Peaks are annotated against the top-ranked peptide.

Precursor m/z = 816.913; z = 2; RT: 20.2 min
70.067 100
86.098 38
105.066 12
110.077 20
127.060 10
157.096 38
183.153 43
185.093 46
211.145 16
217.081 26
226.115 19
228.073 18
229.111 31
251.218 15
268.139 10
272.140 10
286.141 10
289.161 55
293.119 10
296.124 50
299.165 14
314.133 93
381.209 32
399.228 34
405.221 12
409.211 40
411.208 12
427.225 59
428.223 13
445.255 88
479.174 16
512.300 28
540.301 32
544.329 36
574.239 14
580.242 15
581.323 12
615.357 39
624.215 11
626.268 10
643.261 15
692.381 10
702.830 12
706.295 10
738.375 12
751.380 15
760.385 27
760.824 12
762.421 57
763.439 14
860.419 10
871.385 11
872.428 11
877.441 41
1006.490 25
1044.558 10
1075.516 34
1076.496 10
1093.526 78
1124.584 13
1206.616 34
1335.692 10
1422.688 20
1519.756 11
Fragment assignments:
ion	m/z
y_2 +NR	289.16
y_4 +GV	445.26
y_5 +V	544.33
y_6 +A	615.36
y_7 +F	762.42
y_8 +D	877.44
y_9 +E	1006.49
y_10 +S	1093.53
y_11 +I	1206.62
y_12 +E	1335.69
y_13 +S	1422.69
y_14 +P	1519.76
y_14++	760.39
b_2 +LP	211.15
b_4 +SE	427.23
b_5 +I	540.30
b_8 +SED	871.39
y_2-NH3	272.14
y_4-NH3	428.22
y_8-NH3	860.42
y_10-H2O	1075.52
y_10-NH3	1076.50
y_13-H2O++	702.83
y_14-H2O++	751.38
b_4-H2O	409.21
b_7-H2O	738.38
a_2	183.15
a_4	399.23
internal VG	157.10
internal PS	185.09
internal SE	217.08
internal PSE-H2O	296.12
internal PSE	314.13
internal SEDF	479.17
immonium P	70.07
immonium L/I	86.10
Peptide call: LPSEISEDFAVGVNR
How sure: very strong
Modifications: none
Elemental formula: C71H113N19O25
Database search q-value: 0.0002
Organism: Apis mellifera
Observed mass: 1631.811 Da
Termini: one end was not made by the enzyme
Stretches of unproven order: G12-V13, N14-R15

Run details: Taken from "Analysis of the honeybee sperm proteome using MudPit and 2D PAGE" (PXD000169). Species: Apis mellifera. Conditions of this sample: material: sperm; time: adult male, 2-3 weeks after emergence; method: MudPIT, strong cation exchange then C18, Agilent QTOF. Protease used: trypsin.